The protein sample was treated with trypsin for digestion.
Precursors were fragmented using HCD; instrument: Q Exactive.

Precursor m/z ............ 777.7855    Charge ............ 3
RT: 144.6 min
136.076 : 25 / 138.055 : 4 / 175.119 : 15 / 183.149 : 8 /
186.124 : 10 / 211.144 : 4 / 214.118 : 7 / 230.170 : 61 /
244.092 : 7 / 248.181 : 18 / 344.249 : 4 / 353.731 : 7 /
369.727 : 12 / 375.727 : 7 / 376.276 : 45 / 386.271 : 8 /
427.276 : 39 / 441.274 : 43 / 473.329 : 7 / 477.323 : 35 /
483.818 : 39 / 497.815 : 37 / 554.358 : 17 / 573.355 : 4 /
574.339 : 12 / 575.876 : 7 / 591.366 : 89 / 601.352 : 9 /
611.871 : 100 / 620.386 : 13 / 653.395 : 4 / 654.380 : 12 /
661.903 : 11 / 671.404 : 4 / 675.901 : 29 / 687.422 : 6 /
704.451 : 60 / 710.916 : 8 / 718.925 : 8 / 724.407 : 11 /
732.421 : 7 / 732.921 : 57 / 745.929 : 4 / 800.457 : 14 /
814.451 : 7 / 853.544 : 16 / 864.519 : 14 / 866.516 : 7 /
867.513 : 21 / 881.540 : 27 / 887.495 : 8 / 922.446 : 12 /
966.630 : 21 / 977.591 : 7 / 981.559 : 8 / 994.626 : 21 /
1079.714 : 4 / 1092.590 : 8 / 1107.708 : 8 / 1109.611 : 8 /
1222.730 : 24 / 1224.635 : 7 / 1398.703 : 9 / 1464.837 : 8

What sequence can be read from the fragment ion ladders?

Taking the precursor at m/z 777.7855 with its charge of 3+, we get a neutral mass of 2330.335 Da.

The y series goes from the C-terminus, and its starting value is water plus a proton (19.018):
y1 376.276: +357.258 = K(+229.16)
y2 477.323: +101.047 = T
y3 591.366: +114.043 = N
y4 704.451: +113.085 = L/I
y5 867.513: +163.062 = Y
y6 981.559: +114.046 = N
y7 1109.611: +128.052 = Q
y8 1224.635: +115.024 = D
Remaining mass between the last y ion and MH+: 1106.71 = a gap, left open

The b ions, taken from the N-terminus, build up from a proton (1.007):
b1 386.271: +385.264 = R with the terminal +229.16
b? 671.404: +285.133 = tentatively E + R, or V + W, order unknown
b? 881.540: +210.136 = tentatively L/I + P, order unknown
b? 994.626: +113.086 = L/I
b? 1107.708: +113.082 = L/I
b? 1222.730: +115.022 = D
b? 1464.837: +242.107 = tentatively E + L/I, or N + Q, order unknown

These steps get as far as (+229.16)-R[285.133][210.136]LLDQNYLNTK(+229.16), leaving the gaps open. Leu and Ile weigh the same, so both are written L.

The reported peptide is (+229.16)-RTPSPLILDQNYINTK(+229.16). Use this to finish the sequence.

Gap 285.133 -> TPS (285.132)
Gap 210.136 -> PL (210.137)
Its calculated mass is 2330.336 Da, and the precursor gives 2330.335.

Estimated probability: 99%
Assigned peaks: 136.08: imm. Y | 183.15: internal PL-CO | 211.14: internal PL | 230.17: intact tag | 244.09: internal DQ | 375.73: b5-H2O 2+ | 376.28: y1 | 386.27: b1 | 441.27: b6 2+ | 477.32: y2 | 497.82: b7 2+ | 554.36: b8 2+ | 573.36: y3-H2O | 574.34: y3-NH3 | 591.37: y3 | 611.87: b9 2+ | 653.40: b4-H2O | 654.38: b4-NH3 | 671.40: b4 | 675.90: b10 2+ | 687.42: y4-NH3 | 704.45: y4 | 724.41: b11-NH3 2+ | 732.92: b11 2+ | 814.45: b12 2+ | 853.54: a6 | 864.52: b6-NH3 | 867.51: y5 | 881.54: b6 | 966.63: a7 | 977.59: b7-NH3 | 981.56: y6 | 994.63: b7 | 1079.71: a8 | 1092.59: y7-NH3 | 1107.71: b8 | 1109.61: y7 | 1222.73: b9 | 1224.64: y8 | 1464.84: b11